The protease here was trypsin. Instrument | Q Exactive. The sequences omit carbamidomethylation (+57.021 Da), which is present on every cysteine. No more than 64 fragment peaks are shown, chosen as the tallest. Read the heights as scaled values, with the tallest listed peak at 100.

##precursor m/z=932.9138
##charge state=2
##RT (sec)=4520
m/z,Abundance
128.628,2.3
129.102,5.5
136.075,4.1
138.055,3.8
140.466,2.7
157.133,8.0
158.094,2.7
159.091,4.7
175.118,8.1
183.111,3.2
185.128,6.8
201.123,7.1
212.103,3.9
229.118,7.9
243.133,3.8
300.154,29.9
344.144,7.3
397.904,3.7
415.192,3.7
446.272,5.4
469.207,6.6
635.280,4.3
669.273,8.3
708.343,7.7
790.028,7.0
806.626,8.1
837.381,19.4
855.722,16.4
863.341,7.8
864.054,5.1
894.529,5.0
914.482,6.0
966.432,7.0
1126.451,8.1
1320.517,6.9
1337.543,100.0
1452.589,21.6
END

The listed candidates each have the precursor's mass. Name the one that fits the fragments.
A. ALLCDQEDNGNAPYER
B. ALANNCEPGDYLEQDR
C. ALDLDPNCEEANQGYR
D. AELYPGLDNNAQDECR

Answer: C (ALDLDPNCEEANQGYR).

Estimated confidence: 0.99
Peak labels:
m/z 136.08: Y immonium
m/z 157.13: a(2)
m/z 158.09: y(1)-NH3
m/z 175.12: y(1)
m/z 185.13: b(2)
m/z 201.12: internal LD-CO
m/z 212.10: internal PN
m/z 229.12: internal LD
m/z 300.15: b(3)
m/z 344.14: internal DLD
m/z 669.27: y(11)++
m/z 708.34: y(6)
m/z 837.38: y(7)
m/z 966.43: y(8)
m/z 1126.45: y(9)
m/z 1320.52: y(11)-NH3
m/z 1337.54: y(11)
m/z 1452.59: y(12)